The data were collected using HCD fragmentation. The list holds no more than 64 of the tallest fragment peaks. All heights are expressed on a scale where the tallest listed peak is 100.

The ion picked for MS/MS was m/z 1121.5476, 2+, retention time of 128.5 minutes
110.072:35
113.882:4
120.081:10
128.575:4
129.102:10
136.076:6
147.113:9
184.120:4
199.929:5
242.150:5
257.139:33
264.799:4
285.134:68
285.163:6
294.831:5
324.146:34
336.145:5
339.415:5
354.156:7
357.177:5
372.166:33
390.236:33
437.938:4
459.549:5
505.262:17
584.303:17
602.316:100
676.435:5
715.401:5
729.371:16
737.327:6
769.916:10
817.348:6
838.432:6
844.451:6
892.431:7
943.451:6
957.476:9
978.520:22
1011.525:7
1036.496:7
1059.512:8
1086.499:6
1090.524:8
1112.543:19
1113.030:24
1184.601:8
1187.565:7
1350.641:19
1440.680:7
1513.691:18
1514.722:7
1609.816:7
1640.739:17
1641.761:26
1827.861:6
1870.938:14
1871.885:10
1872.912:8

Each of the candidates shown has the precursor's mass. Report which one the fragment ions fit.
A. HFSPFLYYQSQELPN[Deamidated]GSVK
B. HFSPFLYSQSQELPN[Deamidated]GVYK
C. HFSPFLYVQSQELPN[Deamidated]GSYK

It's A: HFSPFLYYQSQELPN[Deamidated]GSVK.

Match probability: 99%
Labelled peaks: [(110.07, "imm. H"), (120.08, "imm. F"), (129.10, "y1-H2O"), (136.08, "imm. Y"), (147.11, "y1"), (257.14, "a2"), (285.13, "b2"), (354.16, "b3-H2O"), (372.17, "b3"), (390.24, "y4"), (505.26, "y5"), (584.30, "y6-H2O"), (602.32, "y6"), (715.40, "y7"), (729.37, "b6"), (844.45, "y8"), (892.43, "b7"), (1059.51, "y10"), (1112.54, "precursor-H2O^2"), (1113.03, "precursor-NH3^2"), (1350.64, "y12"), (1513.69, "y13"), (1870.94, "y16")]